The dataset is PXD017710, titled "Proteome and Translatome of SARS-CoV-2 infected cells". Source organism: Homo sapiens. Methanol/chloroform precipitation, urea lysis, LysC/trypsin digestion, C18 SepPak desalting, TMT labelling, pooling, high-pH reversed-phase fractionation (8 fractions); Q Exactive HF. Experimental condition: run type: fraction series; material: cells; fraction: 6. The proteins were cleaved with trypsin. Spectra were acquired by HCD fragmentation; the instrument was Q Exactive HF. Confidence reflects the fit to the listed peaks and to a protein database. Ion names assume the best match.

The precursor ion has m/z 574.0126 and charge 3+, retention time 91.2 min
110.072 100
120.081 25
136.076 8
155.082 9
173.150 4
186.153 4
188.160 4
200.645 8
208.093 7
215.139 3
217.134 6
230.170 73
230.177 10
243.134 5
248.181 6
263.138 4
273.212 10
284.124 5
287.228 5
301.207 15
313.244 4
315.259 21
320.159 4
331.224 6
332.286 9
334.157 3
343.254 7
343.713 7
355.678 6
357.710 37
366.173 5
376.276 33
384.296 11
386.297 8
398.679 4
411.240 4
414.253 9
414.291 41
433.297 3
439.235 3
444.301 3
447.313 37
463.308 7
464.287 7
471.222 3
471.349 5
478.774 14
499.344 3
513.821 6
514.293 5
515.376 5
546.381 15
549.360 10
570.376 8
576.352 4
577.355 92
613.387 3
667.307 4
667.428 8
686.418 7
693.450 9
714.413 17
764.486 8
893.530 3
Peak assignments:
110.07	H immonium
120.08	F immonium
136.08	Y immonium
215.14	LE-CO internal
230.17	cleaved tag
243.13	LE internal
273.21	a1
301.21	b1
357.71	b4^2
376.28	y1
386.30	a2
414.25	b5^2
414.29	b2
447.31	y2
478.77	b6^2
514.29	b7^2
546.38	y3
549.36	a3
577.36	b3
686.42	a4
693.45	y4
714.41	b4
764.49	y5
893.53	y6
Best candidate: [+229.1629]-AIYHLEAFVAK[+229.1629]
Chance of being right: 0.99
Modifications: a TMT 6/10/11-plex tag on the N-terminus and a TMT 6/10/11-plex tag on K11
Elemental formula: C77[13C]8H132N16[15N]2O19
Precursor mass error: +2.0 ppm
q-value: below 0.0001
Protein: Replication factor C subunit 3 (RFC3, P40938)
Position in protein: 328-338
Protein's organism: Homo sapiens
Precursor neutral mass: 1719.016 Da
Order not fixed by the main ion series: none